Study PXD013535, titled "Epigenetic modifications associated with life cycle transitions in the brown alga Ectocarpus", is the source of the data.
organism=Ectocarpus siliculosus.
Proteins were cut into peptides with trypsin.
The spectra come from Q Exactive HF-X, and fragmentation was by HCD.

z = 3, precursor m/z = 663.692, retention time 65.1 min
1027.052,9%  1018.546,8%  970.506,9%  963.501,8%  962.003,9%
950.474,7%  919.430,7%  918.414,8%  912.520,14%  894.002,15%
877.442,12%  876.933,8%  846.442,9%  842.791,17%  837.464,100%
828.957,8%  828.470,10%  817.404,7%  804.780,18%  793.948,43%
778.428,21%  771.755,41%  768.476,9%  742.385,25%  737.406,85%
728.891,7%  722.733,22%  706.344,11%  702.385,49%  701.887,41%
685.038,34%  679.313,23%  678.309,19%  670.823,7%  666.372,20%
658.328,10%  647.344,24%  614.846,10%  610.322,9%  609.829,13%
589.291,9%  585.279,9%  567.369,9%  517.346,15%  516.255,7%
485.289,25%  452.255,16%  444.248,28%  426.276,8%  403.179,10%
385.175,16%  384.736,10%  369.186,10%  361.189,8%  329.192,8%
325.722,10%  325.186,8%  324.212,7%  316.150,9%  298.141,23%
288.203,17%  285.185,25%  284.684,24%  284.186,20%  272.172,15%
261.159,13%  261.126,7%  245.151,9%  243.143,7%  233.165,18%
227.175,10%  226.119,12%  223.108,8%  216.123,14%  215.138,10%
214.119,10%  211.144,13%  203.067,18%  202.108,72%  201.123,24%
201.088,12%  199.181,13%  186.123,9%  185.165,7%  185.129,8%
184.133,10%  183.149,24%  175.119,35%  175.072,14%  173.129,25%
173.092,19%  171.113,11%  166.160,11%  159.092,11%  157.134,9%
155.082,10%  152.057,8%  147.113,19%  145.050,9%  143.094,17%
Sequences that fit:
1. DSLSLAALSLDDRDKLTR | confident, 99%
Calculated mass: 1988.0538 Da | Intensity explained: 33% | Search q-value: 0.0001 | Protein: Serine/threonine-protein phosphatase (Esi_0128_0072, D8LDZ7) | Location: 398-415 | Protein's organism: Ectocarpus siliculosus | Neutral mass: 1988.054 Da
Peaks accounted for:
  175.072 a2
  175.119 y1
  186.123 y3-H2O²⁺
  203.067 b2
  298.141 b3-H2O
  316.150 b3
  385.175 b4-H2O
  403.179 b4
  452.255 y7²⁺
  517.346 y4
  609.829 y10²⁺
  666.372 y11²⁺
  701.887 y12²⁺
  702.385 y12²⁺ isotope
  728.891 y13-NH3²⁺
  737.406 y13²⁺
  793.948 y14²⁺
  828.957 y15-NH3²⁺
  837.464 y15²⁺
  894.002 y16²⁺